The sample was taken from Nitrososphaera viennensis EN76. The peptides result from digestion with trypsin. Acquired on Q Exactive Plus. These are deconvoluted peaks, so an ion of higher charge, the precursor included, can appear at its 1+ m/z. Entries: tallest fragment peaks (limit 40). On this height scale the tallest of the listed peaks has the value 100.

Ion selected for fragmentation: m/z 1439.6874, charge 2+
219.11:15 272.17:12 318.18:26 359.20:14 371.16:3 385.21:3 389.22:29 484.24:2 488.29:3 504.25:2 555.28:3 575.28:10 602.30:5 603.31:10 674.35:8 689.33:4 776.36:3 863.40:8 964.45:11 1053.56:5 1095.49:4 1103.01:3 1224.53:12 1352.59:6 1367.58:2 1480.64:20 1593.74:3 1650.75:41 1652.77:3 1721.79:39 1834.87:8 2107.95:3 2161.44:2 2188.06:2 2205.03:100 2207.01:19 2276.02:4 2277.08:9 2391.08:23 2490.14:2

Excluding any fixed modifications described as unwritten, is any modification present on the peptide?
Negative.

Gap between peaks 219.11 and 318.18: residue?
The observed gap, 99.07, agrees with the residue mass of valine (V), 99.07.

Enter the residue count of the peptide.
28 residues long.

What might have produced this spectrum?
  AFVAVDAPGSEIAGLQQEMTSSSGWSPR, probability 0.99

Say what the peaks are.
219.11 b(2)+, 272.17 y(2)+, 318.18 b(3)+, 359.20 y(3)+, 371.16 internal PGSE, 385.21 internal VAVD, 389.22 b(4)+, 484.24 internal PGSEI, 488.29 b(5)+, 555.28 internal PGSEIA, 602.30 y(5)+, 603.31 b(6)+, 674.35 b(7)+, 689.33 y(6)+, 776.36 y(7)+, 863.40 y(8)+, 964.45 y(9)+, 1095.49 y(10)+, 1103.01 y(21)++, 1224.53 y(11)+, 1352.59 y(12)+, 1480.64 y(13)+, 1593.74 y(14)+, 1650.75 y(15)+, 1721.79 y(16)+, 1834.87 y(17)+, 2107.95 y(20)+, 2205.03 y(21)+, 2277.08 b(23)+, 2391.08 y(23)+, 2490.14 y(24)+

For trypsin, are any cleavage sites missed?
Zero missed sites.